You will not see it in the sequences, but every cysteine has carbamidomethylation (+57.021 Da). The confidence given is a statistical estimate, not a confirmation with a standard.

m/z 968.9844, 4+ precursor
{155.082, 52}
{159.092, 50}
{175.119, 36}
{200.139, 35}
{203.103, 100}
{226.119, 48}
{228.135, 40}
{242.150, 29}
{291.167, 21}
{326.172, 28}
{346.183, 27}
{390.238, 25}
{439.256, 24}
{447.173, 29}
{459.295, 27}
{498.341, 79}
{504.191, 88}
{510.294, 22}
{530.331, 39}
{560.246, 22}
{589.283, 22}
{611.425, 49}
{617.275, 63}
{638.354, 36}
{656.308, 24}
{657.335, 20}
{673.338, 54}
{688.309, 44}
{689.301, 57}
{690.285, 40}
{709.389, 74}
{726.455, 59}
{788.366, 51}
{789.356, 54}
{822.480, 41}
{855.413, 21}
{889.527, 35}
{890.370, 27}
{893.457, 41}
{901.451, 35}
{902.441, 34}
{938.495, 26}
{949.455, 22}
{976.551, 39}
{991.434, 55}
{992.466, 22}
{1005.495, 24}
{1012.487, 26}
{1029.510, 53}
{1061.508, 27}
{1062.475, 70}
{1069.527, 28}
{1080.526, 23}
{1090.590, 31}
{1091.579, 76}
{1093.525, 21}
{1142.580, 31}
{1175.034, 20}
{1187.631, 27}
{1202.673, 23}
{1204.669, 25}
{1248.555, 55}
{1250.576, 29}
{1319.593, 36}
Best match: QNAM[Oxidation]VLPQWNANANAILYVTDGEAQIQIVNDNGNR with an M+2 precursor (75%)
Precursor neutral mass: 3871.908 Da (M+2 peak)
Assigned peaks:
ion	m/z
W immonium	159.092
y(1)	175.119
y(3)	346.183
b(5)	560.246
b(6)-NH3	656.308
b(6)	673.338
y(6)	689.301
y(7)	788.366
y(8)	901.451
y(9)-NH3	1012.487
y(9)	1029.510
y(10)	1142.580

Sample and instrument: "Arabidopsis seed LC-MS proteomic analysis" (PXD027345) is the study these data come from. The origin of the sample is Arabidopsis thaliana. Recorded for this sample: strain: Columbia-0; material: germinating seeds; genotype: wild type; extract: total protein, chloroform/methanol precipitation, tryptic digest. Proteins were proteolysed with trypsin. Acquired on Q Exactive HF with HCD.